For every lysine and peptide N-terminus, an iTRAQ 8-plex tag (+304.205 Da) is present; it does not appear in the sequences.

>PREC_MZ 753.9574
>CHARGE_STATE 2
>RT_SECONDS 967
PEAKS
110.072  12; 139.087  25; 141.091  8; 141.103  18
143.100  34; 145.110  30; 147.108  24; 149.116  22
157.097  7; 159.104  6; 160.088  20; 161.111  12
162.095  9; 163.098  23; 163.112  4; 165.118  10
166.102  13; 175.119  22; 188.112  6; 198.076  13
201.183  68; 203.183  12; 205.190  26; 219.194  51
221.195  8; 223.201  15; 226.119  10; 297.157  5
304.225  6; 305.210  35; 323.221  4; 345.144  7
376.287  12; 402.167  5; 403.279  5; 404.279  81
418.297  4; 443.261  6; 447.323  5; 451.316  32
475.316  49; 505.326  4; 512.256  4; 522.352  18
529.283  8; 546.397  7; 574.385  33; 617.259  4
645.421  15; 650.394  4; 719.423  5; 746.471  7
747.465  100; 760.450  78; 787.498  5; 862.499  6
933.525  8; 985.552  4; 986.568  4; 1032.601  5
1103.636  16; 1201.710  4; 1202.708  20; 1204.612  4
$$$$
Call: VAVADPQAK (high)
Monoisotopic mass: 1505.9027 Da | Error: -1.6 ppm | Share of listed intensity explained: 46% | Protein match: Contactin 1 (A0A3Q1GSJ0) | Residues the ladder does not order: P6-Q7
Peak identities: 747.465 y4; 404.279 b1; 760.450 b5; 475.316 b2; 305.210 tag ion; 574.385 b3; 451.316 y1; 522.352 y2; 1103.636 y8; 645.421 b4; 376.287 a1; 226.119 int PQ; 933.525 y6; 862.499 y5; 447.323 a2; 297.157 int PQA; 1032.601 y7; 985.552 b7; 505.326 y2-NH3

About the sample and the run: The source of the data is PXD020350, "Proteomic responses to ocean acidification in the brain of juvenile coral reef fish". Derived from Acanthochromis polyacanthus. Conditions of this sample: material: whole brain; time: juvenile, 5 weeks old; extract: protein, tryptic peptides, SCX fractionated; mixed channels: control and elevated CO2 (short-term, long-term, inter-generational) for sensitive and tolerant parental phenotypes. Peptides were generated by digestion with trypsin. Instrument used: Q Exactive HF.